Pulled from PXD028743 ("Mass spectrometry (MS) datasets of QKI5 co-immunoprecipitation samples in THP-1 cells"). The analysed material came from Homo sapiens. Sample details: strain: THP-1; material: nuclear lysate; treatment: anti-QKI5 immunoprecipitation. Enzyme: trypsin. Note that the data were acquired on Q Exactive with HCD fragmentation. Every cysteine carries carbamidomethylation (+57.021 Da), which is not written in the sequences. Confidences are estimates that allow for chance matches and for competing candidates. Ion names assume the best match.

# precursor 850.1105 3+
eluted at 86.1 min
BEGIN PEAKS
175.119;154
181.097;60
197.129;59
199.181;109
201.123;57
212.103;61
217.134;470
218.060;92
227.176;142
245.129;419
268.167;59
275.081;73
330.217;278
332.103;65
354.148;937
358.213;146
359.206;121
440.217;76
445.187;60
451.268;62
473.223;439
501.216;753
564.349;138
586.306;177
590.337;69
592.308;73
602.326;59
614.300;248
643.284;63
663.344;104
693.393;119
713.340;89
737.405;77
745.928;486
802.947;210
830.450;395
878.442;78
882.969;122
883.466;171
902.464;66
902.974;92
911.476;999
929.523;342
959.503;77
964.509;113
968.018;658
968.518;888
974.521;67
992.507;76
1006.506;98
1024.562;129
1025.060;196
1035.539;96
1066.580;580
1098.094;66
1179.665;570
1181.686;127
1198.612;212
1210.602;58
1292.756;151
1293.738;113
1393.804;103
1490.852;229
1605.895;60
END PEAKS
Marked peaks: none made
Peptide matches: unassigned
Precursor neutral mass: 2547.310 Da